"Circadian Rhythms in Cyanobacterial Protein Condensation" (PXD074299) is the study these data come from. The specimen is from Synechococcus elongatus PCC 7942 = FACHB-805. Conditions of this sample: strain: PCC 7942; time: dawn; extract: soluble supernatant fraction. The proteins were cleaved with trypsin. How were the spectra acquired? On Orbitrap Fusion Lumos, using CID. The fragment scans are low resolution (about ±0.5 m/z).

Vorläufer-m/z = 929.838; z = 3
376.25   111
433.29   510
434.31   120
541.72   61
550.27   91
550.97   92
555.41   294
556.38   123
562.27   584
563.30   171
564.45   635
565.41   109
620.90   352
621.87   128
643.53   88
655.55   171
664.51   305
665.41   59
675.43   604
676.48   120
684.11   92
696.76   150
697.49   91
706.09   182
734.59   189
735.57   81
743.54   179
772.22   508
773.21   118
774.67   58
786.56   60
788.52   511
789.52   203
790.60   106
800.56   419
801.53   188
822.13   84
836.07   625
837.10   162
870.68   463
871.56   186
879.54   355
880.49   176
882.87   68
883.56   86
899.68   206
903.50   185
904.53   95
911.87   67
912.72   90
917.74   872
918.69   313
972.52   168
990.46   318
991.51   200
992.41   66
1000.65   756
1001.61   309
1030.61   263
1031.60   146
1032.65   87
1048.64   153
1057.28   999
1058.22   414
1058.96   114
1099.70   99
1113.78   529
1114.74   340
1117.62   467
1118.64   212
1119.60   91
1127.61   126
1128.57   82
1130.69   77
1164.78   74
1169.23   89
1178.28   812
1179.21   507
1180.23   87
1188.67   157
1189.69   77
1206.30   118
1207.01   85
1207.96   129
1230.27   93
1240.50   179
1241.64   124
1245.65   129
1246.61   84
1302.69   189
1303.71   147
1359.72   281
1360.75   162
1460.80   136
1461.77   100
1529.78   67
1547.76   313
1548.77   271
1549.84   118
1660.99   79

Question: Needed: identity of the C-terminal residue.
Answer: K (lysine).

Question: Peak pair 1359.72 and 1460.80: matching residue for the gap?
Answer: The gap is 101.08, which matches threonine (T), residue mass 101.05.

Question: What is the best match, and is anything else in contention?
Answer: (tmt)-VGVASEMSHISTGGGASLELLEGK(tmt)
How sure: almost certain, 99%

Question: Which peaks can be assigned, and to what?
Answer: 376.25 is y1, 433.29 is y2, 434.31 is y2 M+1, 562.27 is y3, 563.30 is y3 M+1, 564.45 is b9²⁺, 620.90 is b10²⁺, 664.51 is b11²⁺, 675.43 is y4, 676.48 is y4 M+1, 743.54 is b13²⁺, 774.67 is y14²⁺, 788.52 is y5, 789.52 is y5 M+1, 800.56 is b15²⁺, 836.07 is b16²⁺, 879.54 is b17²⁺, 899.68 is y16²⁺, 903.50 is b7, 904.53 is b7 M+1, 972.52 is b8-H2O, 990.46 is b8, 991.51 is b8 M+1, 1000.65 is b19²⁺, 1030.61 is y7, 1031.60 is y7 M+1, 1057.28 is b20²⁺, 1113.78 is b21²⁺, 1117.62 is y8, 1118.64 is y8 M+1, 1127.61 is b9, 1128.57 is b9 M+1, 1169.23 is b22-H2O²⁺, 1178.28 is b22²⁺, 1188.67 is y9, 1189.69 is y9 M+1, 1230.27 is y23²⁺, 1240.50 is b10, 1241.64 is b10 M+1, 1245.65 is y10, 1246.61 is y10 M+1, 1302.69 is y11, 1303.71 is y11 M+1, 1359.72 is y12, 1360.75 is y12 M+1, 1460.80 is y13, 1461.77 is y13 M+1, 1529.78 is y14-H2O, 1547.76 is y14, 1548.77 is y14 M+1, 1660.99 is y15

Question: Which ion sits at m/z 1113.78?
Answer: m/z: 1113.78 | Ion: b21²⁺ | Description: the first 21 residues (VGVASEMSHISTGGGASLELL), charge 2+